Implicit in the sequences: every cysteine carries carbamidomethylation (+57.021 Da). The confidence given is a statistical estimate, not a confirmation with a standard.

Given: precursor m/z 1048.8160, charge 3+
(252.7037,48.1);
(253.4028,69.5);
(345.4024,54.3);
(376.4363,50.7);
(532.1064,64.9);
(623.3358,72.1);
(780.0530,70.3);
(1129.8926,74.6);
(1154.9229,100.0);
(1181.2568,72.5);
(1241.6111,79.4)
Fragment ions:
  623.3358 y4
  1241.6111 y9
Best hit: SPNSFGFVSPHDIGQM[Oxidation]WIDQFDWVYR
Conf.: 60%
Neutral mass: 3143.426 Da

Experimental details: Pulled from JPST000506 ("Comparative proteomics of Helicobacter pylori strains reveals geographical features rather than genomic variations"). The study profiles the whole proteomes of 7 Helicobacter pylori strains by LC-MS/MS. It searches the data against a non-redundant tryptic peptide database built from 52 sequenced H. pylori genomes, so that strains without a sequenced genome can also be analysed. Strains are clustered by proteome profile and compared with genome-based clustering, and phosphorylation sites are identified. Sample conditions: organism: Helicobacter pylori. Digestion of the proteins employed trypsin.